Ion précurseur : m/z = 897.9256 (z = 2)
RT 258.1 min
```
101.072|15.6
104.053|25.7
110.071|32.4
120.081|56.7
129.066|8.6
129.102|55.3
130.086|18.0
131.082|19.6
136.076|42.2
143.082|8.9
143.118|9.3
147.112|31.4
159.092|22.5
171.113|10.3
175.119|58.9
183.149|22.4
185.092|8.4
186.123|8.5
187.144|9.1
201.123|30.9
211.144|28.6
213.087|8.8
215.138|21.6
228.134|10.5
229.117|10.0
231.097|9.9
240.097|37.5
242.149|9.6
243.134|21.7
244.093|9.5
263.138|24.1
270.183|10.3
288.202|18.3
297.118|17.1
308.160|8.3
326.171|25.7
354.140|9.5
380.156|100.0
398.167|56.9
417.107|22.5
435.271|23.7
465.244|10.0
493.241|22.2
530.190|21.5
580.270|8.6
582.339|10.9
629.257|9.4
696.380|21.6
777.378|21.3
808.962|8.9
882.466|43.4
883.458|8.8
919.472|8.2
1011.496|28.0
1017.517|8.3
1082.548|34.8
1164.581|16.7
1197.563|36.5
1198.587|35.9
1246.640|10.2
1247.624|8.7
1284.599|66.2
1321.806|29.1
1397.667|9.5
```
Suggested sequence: (-17.03)-QQGTLSDAEWNFFLR [99%]
Mods: cyclisation to pyroglutamate on the N-terminus; Chemical formula: C82H115N21O25; Error: -0.4 ppm; Source protein: Dynein axonemal heavy chain 6 (DNAH6, Q9C0G6); Location: 3381-3395; Precursor neutral mass: 1793.837 Da
Fragment matches: 175.119 y1, 288.202 y2, 435.271 y3, 582.339 y4, 696.380 y5, 882.466 y6, 1011.496 y7, 1082.548 y8, 1197.563 y9, 1284.599 y10, 1397.667 y11, 240.097 b2, 297.118 b3, 398.167 b4, 380.156 b4-H2O, 493.241 b5-H2O, 580.270 b6-H2O, 187.144 int(TL-CO), 201.123 int(LS), 215.138 int(TL), 101.072 imm(Q), 120.081 imm(F), 159.092 imm(W)

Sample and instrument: Derived from Homo sapiens. Sample details: material: ejaculated spermatozoa. The protein sample was treated with trypsin for digestion. The technique used to fragment the peptides was HCD.